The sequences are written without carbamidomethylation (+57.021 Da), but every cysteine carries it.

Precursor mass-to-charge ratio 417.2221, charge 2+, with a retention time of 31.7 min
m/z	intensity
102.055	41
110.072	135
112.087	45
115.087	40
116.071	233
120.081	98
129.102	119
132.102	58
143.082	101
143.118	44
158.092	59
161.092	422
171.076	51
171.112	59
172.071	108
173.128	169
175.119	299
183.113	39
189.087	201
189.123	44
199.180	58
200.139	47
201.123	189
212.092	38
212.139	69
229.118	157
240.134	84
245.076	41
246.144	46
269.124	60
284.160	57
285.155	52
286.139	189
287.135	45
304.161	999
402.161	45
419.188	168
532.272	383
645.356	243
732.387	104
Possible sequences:
#1 TSILDER (99%)
Monoisotopic mass: 832.4290 Da; Share of listed intensity explained: 69%; Bond coverage: 6 of 6; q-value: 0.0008; Species: Synechococcus sp.
Annotation:
102.055 → immonium E
112.087 → immonium R-NH3
158.092 → y1-NH3
161.092 → a2
171.076 → b2-H2O
173.128 → int(SI-CO)
175.119 → y1
183.113 → int(SI-H2O)
189.087 → b2
201.123 → int(SI)
229.118 → int(LD)
245.076 → int(DE)
284.160 → b3-H2O
287.135 → y2-NH3
304.161 → y2
402.161 → y3-NH3
419.188 → y3
532.272 → y4
645.356 → y5
732.387 → y6

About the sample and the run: Sample: Synechococcus elongatus PCC 7942 = FACHB-805. The sample: strain: PCC 7942; material: isolated thylakoid membranes; genotype: wild type; medium: BG11; treatment: growth light (40 µmol photons m-2 s-1); time: 14 days. Enzyme used for proteolysis: trypsin. Spectrometer: Q Exactive.